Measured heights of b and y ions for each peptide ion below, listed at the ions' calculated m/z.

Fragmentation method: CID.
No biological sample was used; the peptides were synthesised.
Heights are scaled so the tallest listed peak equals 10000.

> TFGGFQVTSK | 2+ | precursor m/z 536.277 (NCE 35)
mz=234.145 | intensity=200 | ion=y2
mz=249.123 | intensity=2400 | ion=b2
mz=306.145 | intensity=300 | ion=b3
mz=335.193 | intensity=600 | ion=y3
mz=363.166 | intensity=200 | ion=b4
mz=412.219 | intensity=200 | ion=y8++
mz=434.261 | intensity=400 | ion=y4
mz=485.753 | intensity=800 | ion=y9++
mz=510.235 | intensity=500 | ion=b5
mz=562.320 | intensity=600 | ion=y5
mz=638.293 | intensity=200 | ion=b6
mz=709.388 | intensity=500 | ion=y6
mz=737.362 | intensity=300 | ion=b7
mz=766.409 | intensity=700 | ion=y7
mz=823.431 | intensity=10000 | ion=y8
mz=838.409 | intensity=200 | ion=b8
mz=925.441 | intensity=100 | ion=b9

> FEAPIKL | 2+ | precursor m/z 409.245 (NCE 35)
mz=132.102 | intensity=200 | ion=y1
mz=260.197 | intensity=500 | ion=y2
mz=277.118 | intensity=6499 | ion=b2
mz=335.710 | intensity=100 | ion=y6++
mz=343.697 | intensity=300 | ion=b6++
mz=348.155 | intensity=2100 | ion=b3
mz=373.281 | intensity=200 | ion=y3
mz=470.334 | intensity=2900 | ion=y4
mz=541.371 | intensity=10000 | ion=y5
mz=558.292 | intensity=700 | ion=b5
mz=670.413 | intensity=500 | ion=y6
mz=686.387 | intensity=500 | ion=b6

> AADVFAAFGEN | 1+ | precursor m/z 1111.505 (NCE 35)
mz=466.193 | intensity=300 | ion=y4
mz=537.230 | intensity=600 | ion=y5
mz=575.282 | intensity=800 | ion=b6
mz=608.267 | intensity=1899 | ion=y6
mz=646.320 | intensity=2800 | ion=b7
mz=755.336 | intensity=900 | ion=y7
mz=793.388 | intensity=5898 | ion=b8
mz=850.409 | intensity=1700 | ion=b9
mz=969.431 | intensity=300 | ion=y9
mz=979.452 | intensity=10000 | ion=b10

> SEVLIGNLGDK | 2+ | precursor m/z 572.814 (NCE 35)
mz=217.082 | intensity=1700 | ion=b2
mz=262.140 | intensity=400 | ion=y2
mz=316.150 | intensity=2800 | ion=b3
mz=319.161 | intensity=600 | ion=y3
mz=429.234 | intensity=3101 | ion=b4
mz=432.245 | intensity=400 | ion=y4
mz=464.777 | intensity=1200 | ion=y9++
mz=529.298 | intensity=500 | ion=y10++
mz=542.318 | intensity=5698 | ion=b5
mz=546.288 | intensity=1300 | ion=y5
mz=599.340 | intensity=700 | ion=b6
mz=603.310 | intensity=10000 | ion=y6
mz=713.383 | intensity=200 | ion=b7
mz=716.394 | intensity=4500 | ion=y7
mz=826.467 | intensity=400 | ion=b8
mz=829.478 | intensity=3201 | ion=y8
mz=883.488 | intensity=500 | ion=b9
mz=928.546 | intensity=1600 | ion=y9
mz=998.515 | intensity=200 | ion=b10

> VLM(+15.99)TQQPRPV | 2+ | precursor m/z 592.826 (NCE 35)
mz=213.160 | intensity=200 | ion=b2
mz=215.139 | intensity=1000 | ion=y2
mz=360.195 | intensity=1000 | ion=b3
mz=371.240 | intensity=600 | ion=y3
mz=461.243 | intensity=700 | ion=b4
mz=468.293 | intensity=10000 | ion=y4
mz=485.761 | intensity=500 | ion=b8++
mz=486.750 | intensity=4099 | ion=y8++
mz=534.287 | intensity=500 | ion=b9++
mz=543.292 | intensity=900 | ion=y9++
mz=596.352 | intensity=1801 | ion=y5
mz=717.360 | intensity=4399 | ion=b6
mz=724.410 | intensity=1200 | ion=y6
mz=814.413 | intensity=300 | ion=b7
mz=825.458 | intensity=2800 | ion=y7
mz=970.514 | intensity=2200 | ion=b8
mz=972.493 | intensity=1400 | ion=y8

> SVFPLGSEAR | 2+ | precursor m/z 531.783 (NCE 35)
mz=175.119 | intensity=500 | ion=y1
mz=187.108 | intensity=600 | ion=b2
mz=334.176 | intensity=1500 | ion=b3
mz=365.198 | intensity=1700 | ion=y7++
mz=431.229 | intensity=100 | ion=b4
mz=438.732 | intensity=10000 | ion=y8++
mz=462.231 | intensity=200 | ion=y4
mz=519.252 | intensity=700 | ion=y5
mz=544.313 | intensity=100 | ion=b5
mz=601.334 | intensity=200 | ion=b6
mz=632.336 | intensity=300 | ion=y6
mz=729.389 | intensity=6099 | ion=y7
mz=876.457 | intensity=2000 | ion=y8

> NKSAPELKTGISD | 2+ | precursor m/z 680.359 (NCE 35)
mz=221.077 | intensity=400 | ion=y2
mz=243.145 | intensity=1733 | ion=b2
mz=314.158 | intensity=667 | ion=b6++
mz=330.177 | intensity=1067 | ion=b3
mz=334.161 | intensity=400 | ion=y3
mz=391.182 | intensity=133 | ion=y4
mz=401.214 | intensity=4534 | ion=b4
mz=480.256 | intensity=267 | ion=y9++
mz=492.230 | intensity=933 | ion=y5
mz=498.267 | intensity=400 | ion=b5
mz=513.783 | intensity=533 | ion=b10++
mz=515.774 | intensity=1067 | ion=y10++
mz=559.290 | intensity=533 | ion=y11++
mz=570.325 | intensity=3066 | ion=b11++
mz=613.841 | intensity=2134 | ion=b12++
mz=620.325 | intensity=2666 | ion=y6
mz=623.338 | intensity=4133 | ion=y12++
mz=627.310 | intensity=267 | ion=b6
mz=733.409 | intensity=800 | ion=y7
mz=740.394 | intensity=1067 | ion=b7
mz=862.452 | intensity=133 | ion=y8
mz=868.489 | intensity=1466 | ion=b8
mz=959.504 | intensity=10000 | ion=y9
mz=1026.558 | intensity=400 | ion=b10
mz=1030.542 | intensity=3733 | ion=y10
mz=1117.573 | intensity=4534 | ion=y11

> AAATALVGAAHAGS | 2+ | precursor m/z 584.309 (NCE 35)
mz=371.167 | intensity=2051 | ion=y4
mz=386.203 | intensity=513 | ion=b5
mz=442.204 | intensity=1282 | ion=y5
mz=467.759 | intensity=4102 | ion=b11++
mz=477.754 | intensity=513 | ion=y11++
mz=499.287 | intensity=1794 | ion=b6
mz=503.277 | intensity=513 | ion=b12++
mz=513.242 | intensity=10000 | ion=y6
mz=531.788 | intensity=1794 | ion=b13++
mz=548.791 | intensity=1025 | ion=y13++
mz=570.263 | intensity=5386 | ion=y7
mz=598.356 | intensity=1538 | ion=b7
mz=655.377 | intensity=1025 | ion=b8
mz=669.331 | intensity=1794 | ion=y8
mz=726.414 | intensity=1025 | ion=b9
mz=782.416 | intensity=1282 | ion=y9
mz=797.452 | intensity=1025 | ion=b10
mz=853.453 | intensity=256 | ion=y10
mz=934.510 | intensity=1025 | ion=b11

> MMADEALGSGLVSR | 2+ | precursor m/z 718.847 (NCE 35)
mz=262.151 | intensity=1100 | ion=y2
mz=263.088 | intensity=500 | ion=b2
mz=334.125 | intensity=400 | ion=b3
mz=361.219 | intensity=1200 | ion=y3
mz=449.152 | intensity=600 | ion=b4
mz=474.303 | intensity=600 | ion=y4
mz=531.325 | intensity=2700 | ion=y5
mz=578.195 | intensity=700 | ion=b5
mz=587.807 | intensity=400 | ion=y12++
mz=618.357 | intensity=2700 | ion=y6
mz=649.232 | intensity=1600 | ion=b6
mz=653.327 | intensity=300 | ion=y13++
mz=675.378 | intensity=10000 | ion=y7
mz=762.316 | intensity=3701 | ion=b7
mz=788.462 | intensity=3501 | ion=y8
mz=819.338 | intensity=1100 | ion=b8
mz=859.500 | intensity=2400 | ion=y9
mz=906.370 | intensity=1000 | ion=b9
mz=963.391 | intensity=300 | ion=b10
mz=988.542 | intensity=800 | ion=y10
mz=1076.475 | intensity=1000 | ion=b11
mz=1103.569 | intensity=1100 | ion=y11
mz=1174.606 | intensity=1700 | ion=y12
mz=1175.543 | intensity=2200 | ion=b12
mz=1262.576 | intensity=300 | ion=b13

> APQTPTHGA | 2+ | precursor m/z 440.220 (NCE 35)
mz=147.076 | intensity=200 | ion=y2
mz=169.097 | intensity=1000 | ion=b2
mz=241.622 | intensity=1200 | ion=y5++
mz=284.135 | intensity=500 | ion=y3
mz=297.156 | intensity=500 | ion=b3
mz=356.175 | intensity=1000 | ion=y7++
mz=367.185 | intensity=900 | ion=b7++
mz=385.183 | intensity=300 | ion=y4
mz=395.696 | intensity=1600 | ion=b8++
mz=398.203 | intensity=1801 | ion=b4
mz=404.701 | intensity=10000 | ion=y8++
mz=482.236 | intensity=4299 | ion=y5
mz=495.256 | intensity=100 | ion=b5
mz=583.283 | intensity=4199 | ion=y6
mz=596.304 | intensity=100 | ion=b6
mz=711.342 | intensity=2100 | ion=y7
mz=733.363 | intensity=300 | ion=b7

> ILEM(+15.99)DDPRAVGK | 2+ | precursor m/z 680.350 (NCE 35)
mz=204.134 | intensity=100 | ion=y2
mz=227.175 | intensity=200 | ion=b2
mz=356.218 | intensity=200 | ion=b3
mz=374.240 | intensity=400 | ion=y4
mz=503.253 | intensity=600 | ion=b4
mz=567.266 | intensity=1000 | ion=y10++
mz=618.280 | intensity=600 | ion=b5
mz=623.808 | intensity=600 | ion=y11++
mz=627.394 | intensity=10000 | ion=y6
mz=733.307 | intensity=4900 | ion=b6
mz=742.421 | intensity=700 | ion=y7
mz=857.448 | intensity=300 | ion=y8
mz=986.461 | intensity=200 | ion=b8
mz=1004.483 | intensity=300 | ion=y9
mz=1133.526 | intensity=300 | ion=y10
mz=1156.567 | intensity=500 | ion=b10
mz=1213.588 | intensity=100 | ion=b11

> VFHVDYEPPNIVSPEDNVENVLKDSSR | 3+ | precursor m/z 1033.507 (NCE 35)
mz=349.183 | intensity=200 | ion=y3
mz=384.203 | intensity=500 | ion=b3
mz=464.210 | intensity=200 | ion=y4
mz=483.271 | intensity=300 | ion=b4
mz=592.305 | intensity=200 | ion=y5
mz=598.298 | intensity=400 | ion=b5
mz=599.780 | intensity=100 | ion=b10++
mz=630.831 | intensity=400 | ion=y11++
mz=656.322 | intensity=300 | ion=b11++
mz=705.389 | intensity=300 | ion=y6
mz=749.372 | intensity=100 | ion=b13++
mz=761.362 | intensity=500 | ion=b6
mz=801.392 | intensity=900 | ion=y14++
mz=804.457 | intensity=200 | ion=y7
mz=844.908 | intensity=1200 | ion=y15++
mz=862.420 | intensity=300 | ion=b15++
mz=890.404 | intensity=2400 | ion=b7
mz=894.442 | intensity=500 | ion=y16++
mz=918.500 | intensity=200 | ion=y8
mz=919.933 | intensity=200 | ion=b16++
mz=950.984 | intensity=200 | ion=y17++
mz=987.457 | intensity=200 | ion=b8
mz=1047.543 | intensity=200 | ion=y9
mz=1056.532 | intensity=300 | ion=y19++
mz=1091.010 | intensity=100 | ion=b19++
mz=1105.058 | intensity=10000 | ion=y20++
mz=1146.611 | intensity=200 | ion=y10
mz=1169.580 | intensity=900 | ion=y21++
mz=1197.566 | intensity=200 | ion=b21++
mz=1198.553 | intensity=200 | ion=b10
mz=1251.111 | intensity=1600 | ion=y22++
mz=1254.108 | intensity=100 | ion=b22++
mz=1260.654 | intensity=500 | ion=y11
mz=1308.625 | intensity=3301 | ion=y23++
mz=1311.637 | intensity=300 | ion=b11
mz=1358.159 | intensity=2000 | ion=y24++
mz=1375.681 | intensity=300 | ion=y12
mz=1410.705 | intensity=400 | ion=b12
mz=1426.688 | intensity=200 | ion=y25++
mz=1497.737 | intensity=200 | ion=b13
mz=1601.777 | intensity=400 | ion=y14
mz=1688.809 | intensity=400 | ion=y15

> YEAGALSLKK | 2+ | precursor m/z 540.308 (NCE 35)
mz=275.208 | intensity=200 | ion=y2
mz=293.113 | intensity=3999 | ion=b2
mz=364.150 | intensity=700 | ion=b3
mz=388.292 | intensity=200 | ion=y3
mz=394.255 | intensity=2500 | ion=y8++
mz=421.172 | intensity=100 | ion=b4
mz=458.777 | intensity=700 | ion=y9++
mz=467.256 | intensity=100 | ion=b9++
mz=475.324 | intensity=1300 | ion=y4
mz=492.209 | intensity=300 | ion=b5
mz=588.408 | intensity=1300 | ion=y5
mz=605.293 | intensity=300 | ion=b6
mz=659.445 | intensity=800 | ion=y6
mz=692.325 | intensity=100 | ion=b7
mz=716.466 | intensity=2900 | ion=y7
mz=787.504 | intensity=10000 | ion=y8
mz=805.409 | intensity=300 | ion=b8
mz=916.546 | intensity=600 | ion=y9
mz=933.504 | intensity=300 | ion=b9

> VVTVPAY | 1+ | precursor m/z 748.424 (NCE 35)
mz=253.118 | intensity=200 | ion=y2
mz=300.192 | intensity=300 | ion=b3
mz=350.171 | intensity=10000 | ion=y3
mz=399.260 | intensity=1300 | ion=b4
mz=449.239 | intensity=300 | ion=y4
mz=496.313 | intensity=200 | ion=b5
mz=550.287 | intensity=500 | ion=y5
mz=567.350 | intensity=700 | ion=b6